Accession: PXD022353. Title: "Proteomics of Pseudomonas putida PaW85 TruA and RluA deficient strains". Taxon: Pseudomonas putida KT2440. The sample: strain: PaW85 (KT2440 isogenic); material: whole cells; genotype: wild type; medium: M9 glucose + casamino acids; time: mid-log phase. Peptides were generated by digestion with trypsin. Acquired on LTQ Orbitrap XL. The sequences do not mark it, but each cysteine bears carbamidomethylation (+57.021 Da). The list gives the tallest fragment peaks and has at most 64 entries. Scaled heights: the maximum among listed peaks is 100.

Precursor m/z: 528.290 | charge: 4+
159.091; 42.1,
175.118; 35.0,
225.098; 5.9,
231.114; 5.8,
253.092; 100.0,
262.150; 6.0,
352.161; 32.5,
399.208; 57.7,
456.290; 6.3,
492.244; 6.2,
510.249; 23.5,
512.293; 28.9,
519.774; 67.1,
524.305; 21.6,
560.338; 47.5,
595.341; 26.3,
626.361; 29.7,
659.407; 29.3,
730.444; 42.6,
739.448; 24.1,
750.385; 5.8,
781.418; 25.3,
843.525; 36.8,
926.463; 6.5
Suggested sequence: DHVLLKLDHLGEEVLHSR
Match confidence: highly likely, 90%
Modified residues: none
Chemical formula: C93H152N28O28
Theoretical neutral mass: 2109.1331 Da
Matched intensity: 39%
Backbone bonds with an ion: 8 of 17
From protein: Succinate dehydrogenase flavoprotein subunit (sdhA, Q88FA7)
Residues: 311-328
Taxon: Pseudomonas putida
Stretches of unproven order: D1-H2, L4-L10, G11-E13
Fragment ions: b2 (253.092), y3 (399.208), y1 (175.118), b3 (352.161), y4 (512.293), y8 (926.463), y2 (262.150), a2 (225.098), b13^2 (750.385)